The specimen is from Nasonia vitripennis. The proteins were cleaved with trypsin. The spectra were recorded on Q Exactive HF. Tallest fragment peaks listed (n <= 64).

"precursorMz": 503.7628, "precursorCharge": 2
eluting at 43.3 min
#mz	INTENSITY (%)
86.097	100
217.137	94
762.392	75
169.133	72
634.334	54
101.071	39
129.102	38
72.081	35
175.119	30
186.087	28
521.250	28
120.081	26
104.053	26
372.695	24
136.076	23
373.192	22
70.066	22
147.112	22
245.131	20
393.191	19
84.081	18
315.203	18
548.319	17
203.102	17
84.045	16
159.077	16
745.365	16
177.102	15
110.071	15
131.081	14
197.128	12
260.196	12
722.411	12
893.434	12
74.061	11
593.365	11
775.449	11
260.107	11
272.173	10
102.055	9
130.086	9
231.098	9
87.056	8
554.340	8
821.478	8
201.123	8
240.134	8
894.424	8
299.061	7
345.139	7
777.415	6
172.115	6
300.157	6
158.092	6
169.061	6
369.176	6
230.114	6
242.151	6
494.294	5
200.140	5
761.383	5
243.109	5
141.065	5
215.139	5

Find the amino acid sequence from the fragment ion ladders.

Precursor record: m/z 503.7628 | charge 2+ | neutral mass 1005.511 Da.

y fragments, read from the C-terminus, starting with one water and one proton (19.018):
y1 175.119: +156.101 = R
y3 393.191: +218.072 = possibly A + M(+15.99), or M + S (order not shown)
y4 521.250: +128.059 = Q
y5 634.334: +113.084 = L/I
y6 762.392: +128.058 = Q
y7 893.434: +131.042 = M
Going from the last y ion to the whole peptide (MH+): 113.08 = L/I

The b ions, taken from the N-terminus, build up from a proton (1.007):
b2 245.131: +244.124 = possibly F + P, or L/I + M (order not shown)
b3 373.192: +128.061 = Q

That gives LMQLQ{218.072}R; these steps do not settle the rest. Each L may be isoleucine.

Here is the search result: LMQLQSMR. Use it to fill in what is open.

- SM: calculated 218.073, observed 218.072
Peptide mass: 1005.510 Da (calculated).

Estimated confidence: very strong
Marked peaks: 84.045 -> Q-NH3 immonium, 86.097 -> L/I immonium, 101.071 -> Q immonium, 104.053 -> M immonium, 158.092 -> y(1)-NH3, 175.119 -> y(1), 217.137 -> a(2), 242.151 -> int. QL, 245.131 -> b(2), 260.107 -> int. MQ, 372.695 -> y(6)-H2O^2, 373.192 -> b(3), 393.191 -> y(3), 521.250 -> y(4), 634.334 -> y(5), 745.365 -> y(6)-NH3, 762.392 -> y(6), 893.434 -> y(7)